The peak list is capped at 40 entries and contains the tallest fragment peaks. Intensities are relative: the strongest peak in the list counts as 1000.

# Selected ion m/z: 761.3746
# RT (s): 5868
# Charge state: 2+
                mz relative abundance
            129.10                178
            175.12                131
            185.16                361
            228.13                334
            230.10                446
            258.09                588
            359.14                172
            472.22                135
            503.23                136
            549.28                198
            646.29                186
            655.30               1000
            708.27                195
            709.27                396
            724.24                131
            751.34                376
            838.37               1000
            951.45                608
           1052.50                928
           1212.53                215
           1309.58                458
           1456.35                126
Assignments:
y1+: 175.12
y4+: 549.28
y6+: 751.34
y7+: 838.37
y8+: 951.45
y9+: 1052.50
y10+: 1212.53
y11+: 1309.58
y11++: 655.30
a2+: 185.16
internal PC[Carbamidomethyl]-CO: 230.10
internal PC[Carbamidomethyl]: 258.09
internal PC[Carbamidomethyl]T: 359.14
internal PC[Carbamidomethyl]TLSS: 646.29
Candidate: LVPC[Carbamidomethyl]TLSSDLC[Carbamidomethyl]TR
Certainty: 99%
Alternatives: nothing close
Modifications: carbamidomethylation on C4 and carbamidomethylation on C11 | Molecular formula: C62H108N18O22S2 | Calculated monoisotopic mass: 1520.7327 Da | Explained intensity: 80% | Backbone bonds with an ion: 8 of 12 | Neutral mass: 1520.735 Da

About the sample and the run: The enzyme used for digestion was trypsin. Instrument = Q Exactive.